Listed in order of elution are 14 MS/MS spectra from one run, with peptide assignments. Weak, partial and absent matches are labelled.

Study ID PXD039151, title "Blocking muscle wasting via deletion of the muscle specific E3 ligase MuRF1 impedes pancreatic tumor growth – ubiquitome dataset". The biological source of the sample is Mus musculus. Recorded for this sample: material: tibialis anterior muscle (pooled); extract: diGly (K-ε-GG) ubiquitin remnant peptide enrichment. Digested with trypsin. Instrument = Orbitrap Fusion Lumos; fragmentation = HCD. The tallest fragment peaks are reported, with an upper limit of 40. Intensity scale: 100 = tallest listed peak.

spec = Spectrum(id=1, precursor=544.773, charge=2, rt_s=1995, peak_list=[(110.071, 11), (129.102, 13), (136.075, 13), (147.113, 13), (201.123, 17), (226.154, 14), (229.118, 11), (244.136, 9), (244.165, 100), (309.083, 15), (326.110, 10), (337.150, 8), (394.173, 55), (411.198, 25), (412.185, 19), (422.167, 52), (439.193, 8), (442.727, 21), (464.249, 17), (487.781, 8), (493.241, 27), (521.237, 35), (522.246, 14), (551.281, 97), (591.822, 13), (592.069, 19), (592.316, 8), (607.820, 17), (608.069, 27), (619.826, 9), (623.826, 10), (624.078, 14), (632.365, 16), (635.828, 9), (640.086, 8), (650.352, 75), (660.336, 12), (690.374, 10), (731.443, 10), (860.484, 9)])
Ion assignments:
129.102  y1-H2O
136.075  Imm-Y
147.113  y1
226.154  y2-H2O
244.165  y2
309.083  b4-NH3
326.110  b4
411.198  a5
422.167  b5-NH3
439.193  b5
464.249  y4
521.237  b6-NH3
551.281  y5
650.352  y6
Rank 1: GGNN(-17.03)LVSGYPK
Certainty: less likely, 35%
Other contenders: GGN(-17.03)NLVSGYPK (less likely, 35%)

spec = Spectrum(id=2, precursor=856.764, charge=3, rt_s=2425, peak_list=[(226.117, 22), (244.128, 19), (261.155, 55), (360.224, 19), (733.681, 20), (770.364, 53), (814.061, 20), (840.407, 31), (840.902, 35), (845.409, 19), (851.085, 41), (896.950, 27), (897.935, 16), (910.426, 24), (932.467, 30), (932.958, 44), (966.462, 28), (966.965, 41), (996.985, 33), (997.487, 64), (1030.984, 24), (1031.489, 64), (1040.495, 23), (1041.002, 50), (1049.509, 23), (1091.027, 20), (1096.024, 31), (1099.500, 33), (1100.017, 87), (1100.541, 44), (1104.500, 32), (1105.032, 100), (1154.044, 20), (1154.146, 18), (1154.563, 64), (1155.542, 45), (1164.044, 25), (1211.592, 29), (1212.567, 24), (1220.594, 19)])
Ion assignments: nothing assigned
Rank 1: not identified

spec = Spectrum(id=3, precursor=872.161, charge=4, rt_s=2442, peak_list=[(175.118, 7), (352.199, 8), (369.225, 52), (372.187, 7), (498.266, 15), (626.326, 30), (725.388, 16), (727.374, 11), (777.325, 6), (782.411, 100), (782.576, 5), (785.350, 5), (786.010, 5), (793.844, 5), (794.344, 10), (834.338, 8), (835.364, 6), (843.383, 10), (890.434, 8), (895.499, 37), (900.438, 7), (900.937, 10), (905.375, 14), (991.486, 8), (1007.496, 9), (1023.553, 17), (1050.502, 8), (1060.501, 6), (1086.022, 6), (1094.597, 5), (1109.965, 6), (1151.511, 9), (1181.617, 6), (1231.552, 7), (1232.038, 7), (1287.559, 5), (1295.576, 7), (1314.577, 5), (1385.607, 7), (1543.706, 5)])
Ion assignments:
175.118  y1
352.199  y3-NH3
369.225  y3
372.187  internal AKGD
498.266  y4
626.326  y5
725.388  y6
727.374  b8
782.411  y7
785.350  b15-NH3 2+
793.844  b15 2+
794.344  b15 2+ isotope
843.383  b16 2+
890.434  b9
895.499  y8
900.438  y17 2+
900.937  y17 2+ isotope
991.486  b10
1023.553  y9
1050.502  y20 2+
1086.022  y21 2+
1094.597  y10
1151.511  b11
1181.617  y11
1231.552  b24 2+
1295.576  b25 2+
1314.577  b12
1385.607  b13
1543.706  y14
Rank 1: VAKGDAGQYTC(+57.02)YASNVAGKDSC(+57.02)SAQLGVQEPPR picked at isotope +1
Certainty: almost certain, 99%
Other contenders: none

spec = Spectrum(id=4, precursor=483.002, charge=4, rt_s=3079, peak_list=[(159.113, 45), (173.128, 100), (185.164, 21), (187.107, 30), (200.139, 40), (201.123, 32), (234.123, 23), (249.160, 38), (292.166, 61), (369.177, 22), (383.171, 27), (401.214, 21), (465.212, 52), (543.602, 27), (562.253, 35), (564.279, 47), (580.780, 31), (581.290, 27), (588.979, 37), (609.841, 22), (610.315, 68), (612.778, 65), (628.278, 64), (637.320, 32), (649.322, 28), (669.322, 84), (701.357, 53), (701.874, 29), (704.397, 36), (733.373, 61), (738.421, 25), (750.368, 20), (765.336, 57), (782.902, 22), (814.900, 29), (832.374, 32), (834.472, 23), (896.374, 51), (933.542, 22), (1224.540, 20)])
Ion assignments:
159.113  a2
173.128  internal SI-CO
187.107  b2
201.123  internal SI
292.166  internal YK
383.171  y6 2+
401.214  y4-CH4SO
465.212  y4
543.602  y14 3+
562.253  y10 2+
564.279  y5-CH4SO
580.780  y11-CH4SO 2+
581.290  y15 3+
610.315  y16 3+
612.778  y11 2+
628.278  y5
637.320  y12-CH4SO 2+
669.322  y12 2+
733.373  y13 2+
765.336  y6
782.902  y14-CH4SO 2+
814.900  y14 2+
832.374  y7-CH4SO
896.374  y7
933.542  b9
1224.540  y11
Rank 1: VSIYKLTGAVMHYGNM(+15.99)K picked at isotope +1
Certainty: almost certain, 99%
Other contenders: none

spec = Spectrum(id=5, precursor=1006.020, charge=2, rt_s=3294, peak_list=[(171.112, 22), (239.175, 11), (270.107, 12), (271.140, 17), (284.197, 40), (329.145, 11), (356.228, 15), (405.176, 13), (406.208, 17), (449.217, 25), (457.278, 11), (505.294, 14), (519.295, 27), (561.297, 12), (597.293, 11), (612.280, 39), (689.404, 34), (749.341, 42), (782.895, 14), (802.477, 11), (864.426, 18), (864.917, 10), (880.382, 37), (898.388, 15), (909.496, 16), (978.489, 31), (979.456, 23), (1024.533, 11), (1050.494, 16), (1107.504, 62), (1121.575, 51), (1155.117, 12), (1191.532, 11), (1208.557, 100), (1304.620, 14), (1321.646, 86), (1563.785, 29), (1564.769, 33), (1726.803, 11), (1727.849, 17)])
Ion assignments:
171.112  b2
284.197  b3
356.228  internal K(+114.04)L
406.208  internal YK(+114.04)
449.217  y4
457.278  internal K(+114.04)LT
519.295  internal IYK(+114.04)
612.280  y5
689.404  b5
749.341  y6
802.477  b6
880.382  y7
979.456  y8
1050.494  y9
1107.504  y10
1191.532  y11-NH3
1208.557  y11
1304.620  y12-NH3
1321.646  y12
1563.785  y13
Rank 1: VAIYK(+114.04)LTGAVMHYGNMK picked at isotope +1
Certainty: almost certain, 99%
Other contenders: none

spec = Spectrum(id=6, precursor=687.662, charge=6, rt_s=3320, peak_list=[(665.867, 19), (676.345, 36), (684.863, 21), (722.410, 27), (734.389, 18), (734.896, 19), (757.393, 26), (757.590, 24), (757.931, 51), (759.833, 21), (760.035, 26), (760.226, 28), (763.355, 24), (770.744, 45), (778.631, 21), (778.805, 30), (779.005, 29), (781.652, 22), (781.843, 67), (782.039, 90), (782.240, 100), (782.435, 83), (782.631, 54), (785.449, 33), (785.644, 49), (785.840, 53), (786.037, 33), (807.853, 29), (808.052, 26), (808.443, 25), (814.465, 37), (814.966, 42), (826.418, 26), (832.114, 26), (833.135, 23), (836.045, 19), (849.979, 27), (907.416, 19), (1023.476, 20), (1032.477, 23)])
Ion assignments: nothing assigned
Rank 1: no confident match

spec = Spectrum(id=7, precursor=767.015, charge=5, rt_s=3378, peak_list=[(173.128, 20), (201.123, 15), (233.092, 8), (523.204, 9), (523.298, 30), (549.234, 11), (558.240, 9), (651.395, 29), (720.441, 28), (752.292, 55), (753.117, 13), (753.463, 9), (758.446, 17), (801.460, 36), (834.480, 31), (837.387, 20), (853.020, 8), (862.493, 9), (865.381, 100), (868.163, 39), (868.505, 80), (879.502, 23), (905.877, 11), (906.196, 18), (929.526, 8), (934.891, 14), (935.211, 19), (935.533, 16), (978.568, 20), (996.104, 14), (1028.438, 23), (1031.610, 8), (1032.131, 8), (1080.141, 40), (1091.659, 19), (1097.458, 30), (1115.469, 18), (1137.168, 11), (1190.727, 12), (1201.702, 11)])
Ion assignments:
173.128  internal SL-CO
201.123  internal SL
523.298  y5
549.234  b11-H2O 2+
558.240  b11 2+
651.395  y6
720.441  y21 3+
752.292  b8
758.446  y22 3+
801.460  y23 3+
834.480  y24 3+
837.387  a9
853.020  y16 2+
862.493  y8-NH3
865.381  b9
868.163  y25 3+
879.502  y8
905.877  y26 3+
934.891  y27 3+
978.568  y9
996.104  y19 2+
1028.438  b10
1031.610  y20 2+
1080.141  y21 2+
1091.659  y10
1097.458  b11-H2O
1115.469  b11
1137.168  y22 2+
1190.727  y11
1201.702  y23 2+
Rank 1: NAAHEDGGIYSLTVENPAGTKTVSVKVLVLDKPGPPR picked at isotope +1
Certainty: almost certain, 99%
Other contenders: none

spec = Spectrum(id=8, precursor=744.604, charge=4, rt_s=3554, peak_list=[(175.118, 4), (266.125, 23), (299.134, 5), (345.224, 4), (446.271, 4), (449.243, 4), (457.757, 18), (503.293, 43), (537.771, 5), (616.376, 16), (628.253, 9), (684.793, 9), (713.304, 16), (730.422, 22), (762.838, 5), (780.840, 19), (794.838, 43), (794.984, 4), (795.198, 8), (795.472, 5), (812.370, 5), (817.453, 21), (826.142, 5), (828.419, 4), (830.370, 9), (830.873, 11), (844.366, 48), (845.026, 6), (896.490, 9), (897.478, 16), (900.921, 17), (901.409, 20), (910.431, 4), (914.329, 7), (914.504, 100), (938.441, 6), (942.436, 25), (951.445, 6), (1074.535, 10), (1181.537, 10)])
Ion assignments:
175.118  y1
299.134  internal PSN
345.224  y3
446.271  y4
449.243  y9-NH3 2+
457.757  y9 2+
503.293  y5
537.771  y10 2+
616.376  y6
730.422  y7
817.453  y8
844.366  b13 2+
896.490  y9-H2O
897.478  y9-NH3
900.921  b14 2+
914.504  y9
942.436  b15-H2O 2+
951.445  b15 2+
1074.535  y10
Rank 1: NYEFMWNPHLGYILTC(+57.02)PSNLGTGLR, carrying a sodium ion in place of a proton (+21.982 Da) at an undetermined site
Certainty: about even, 40%
Other contenders: none

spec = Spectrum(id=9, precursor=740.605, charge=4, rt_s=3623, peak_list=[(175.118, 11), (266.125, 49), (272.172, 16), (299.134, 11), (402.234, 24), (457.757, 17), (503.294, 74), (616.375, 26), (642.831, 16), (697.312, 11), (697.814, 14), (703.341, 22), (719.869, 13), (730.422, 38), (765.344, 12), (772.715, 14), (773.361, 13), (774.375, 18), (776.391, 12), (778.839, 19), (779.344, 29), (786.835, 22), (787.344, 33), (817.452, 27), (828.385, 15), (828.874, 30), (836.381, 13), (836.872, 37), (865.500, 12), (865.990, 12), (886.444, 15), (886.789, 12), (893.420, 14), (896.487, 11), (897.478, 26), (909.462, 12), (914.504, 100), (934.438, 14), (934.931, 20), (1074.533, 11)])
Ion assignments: nothing assigned
Rank 1: no reliable match

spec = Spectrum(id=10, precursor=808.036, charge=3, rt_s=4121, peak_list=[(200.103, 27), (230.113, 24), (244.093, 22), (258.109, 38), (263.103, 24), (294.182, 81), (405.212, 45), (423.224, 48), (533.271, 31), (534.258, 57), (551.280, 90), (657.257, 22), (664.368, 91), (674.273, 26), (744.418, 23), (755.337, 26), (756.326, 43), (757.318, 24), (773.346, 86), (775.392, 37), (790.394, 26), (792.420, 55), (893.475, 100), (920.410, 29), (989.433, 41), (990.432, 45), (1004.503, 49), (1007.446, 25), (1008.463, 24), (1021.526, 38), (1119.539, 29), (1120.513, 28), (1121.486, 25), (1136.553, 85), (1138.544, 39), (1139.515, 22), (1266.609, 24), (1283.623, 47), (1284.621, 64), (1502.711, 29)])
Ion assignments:
200.103  b3
230.113  internal QT
244.093  internal DQ
258.109  internal QE
263.103  internal FD
294.182  y2
405.212  y3-H2O
423.224  y3
533.271  y4-H2O
534.258  y4-NH3
551.280  y4
657.257  b8-NH3
664.368  y5
674.273  b8
755.337  b9-H2O
756.326  b9-NH3
773.346  b9
775.392  y6-NH3
792.420  y6
893.475  y7
920.410  b10
989.433  b11-H2O
990.432  b11-NH3
1004.503  y8-NH3
1007.446  b11
1021.526  y8
1119.539  y9-NH3
1136.553  y9
1266.609  y10-NH3
1283.623  y10
1284.621  y10 isotope
Rank 1: AGAEGSSNVFSMFDQTQIQEFK picked at isotope +1
Certainty: highly likely, 90%
Other contenders: none

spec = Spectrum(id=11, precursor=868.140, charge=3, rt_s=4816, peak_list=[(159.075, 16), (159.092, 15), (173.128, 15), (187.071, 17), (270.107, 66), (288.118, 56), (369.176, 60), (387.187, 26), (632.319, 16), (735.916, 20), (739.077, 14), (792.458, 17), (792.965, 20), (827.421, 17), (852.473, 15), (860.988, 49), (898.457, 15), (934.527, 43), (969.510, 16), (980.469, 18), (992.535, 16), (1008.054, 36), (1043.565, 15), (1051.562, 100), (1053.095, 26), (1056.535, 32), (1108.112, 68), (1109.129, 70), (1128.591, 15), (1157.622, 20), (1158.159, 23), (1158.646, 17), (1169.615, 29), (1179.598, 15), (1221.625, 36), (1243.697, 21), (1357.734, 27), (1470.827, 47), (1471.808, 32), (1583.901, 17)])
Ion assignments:
159.075  a2
187.071  b2
270.107  b3-H2O
288.118  b3
369.176  b4-H2O
387.187  b4
735.916  y14 2+
792.458  y15 2+
792.965  y15 2+ isotope
852.473  y16-NH3 2+
860.988  y16 2+
934.527  y17 2+
1008.054  y18 2+
1051.562  y19 2+
1108.112  y20 2+
1169.615  b22-H2O 2+
1243.697  y12
1357.734  y13
1470.827  y14
1583.901  y15
Rank 1: DATVLSFFHILNGAALRGEIETVK picked at isotope +1
Certainty: highly likely, 90%
Other contenders: none

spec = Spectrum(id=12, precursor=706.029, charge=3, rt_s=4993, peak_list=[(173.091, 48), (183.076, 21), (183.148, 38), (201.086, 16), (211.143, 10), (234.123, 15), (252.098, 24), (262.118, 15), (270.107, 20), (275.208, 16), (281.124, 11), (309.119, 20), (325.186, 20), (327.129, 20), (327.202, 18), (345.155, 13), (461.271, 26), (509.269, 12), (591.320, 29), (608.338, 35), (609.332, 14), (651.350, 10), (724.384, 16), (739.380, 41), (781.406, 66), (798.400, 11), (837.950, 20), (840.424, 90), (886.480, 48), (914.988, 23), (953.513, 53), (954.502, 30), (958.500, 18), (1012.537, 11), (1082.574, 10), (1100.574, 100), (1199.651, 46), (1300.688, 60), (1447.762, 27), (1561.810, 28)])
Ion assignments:
591.320  y10-H2O 2+
886.480  y7
1100.574  y9
1199.651  y10
Rank 1: MDGSLGLIEVVDVSTMHRR picked at isotope +1
Certainty: about even, 45%
Other contenders: none

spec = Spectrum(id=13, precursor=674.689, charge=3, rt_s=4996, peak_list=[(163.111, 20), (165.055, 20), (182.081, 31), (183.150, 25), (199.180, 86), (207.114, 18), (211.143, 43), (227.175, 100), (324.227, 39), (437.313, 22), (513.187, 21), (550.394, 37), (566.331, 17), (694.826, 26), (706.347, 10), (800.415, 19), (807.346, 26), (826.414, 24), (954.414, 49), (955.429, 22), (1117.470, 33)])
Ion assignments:
182.081  y1
183.150  internal LP-CO
199.180  a2
211.143  internal LP
227.175  b2
324.227  internal LLP
437.313  b4
513.187  internal TNHC(+57.02)
550.394  b5
566.331  internal PLINQ
807.346  y6
954.414  y7
1117.470  y8
Rank 1: ILLPLINQYFTNHC(+57.02)LY
Certainty: highly likely, 90%
Other contenders: none

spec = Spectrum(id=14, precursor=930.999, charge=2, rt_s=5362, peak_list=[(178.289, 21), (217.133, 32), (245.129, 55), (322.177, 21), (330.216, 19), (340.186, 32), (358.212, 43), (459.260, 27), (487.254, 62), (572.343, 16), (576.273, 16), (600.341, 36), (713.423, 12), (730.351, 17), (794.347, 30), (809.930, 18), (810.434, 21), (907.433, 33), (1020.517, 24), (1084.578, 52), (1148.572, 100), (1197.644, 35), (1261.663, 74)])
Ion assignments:
217.133  internal PF-CO
245.129  internal PF
322.177  b3-H2O
340.186  b3
358.212  internal PFI
459.260  a4
487.254  b4
572.343  a5
576.273  y4
600.341  b5
713.423  b6
730.351  y6-CH4SO
794.347  y6
809.930  y14 2+
810.434  y14 2+ isotope
907.433  y7
1020.517  y8
1084.578  y10-CH4SO
1148.572  y10
1261.663  y11
Rank 1: (+27.99)-LTPFILGALIAM(+15.99)YEHK
Certainty: highly likely, 90%
Other contenders: none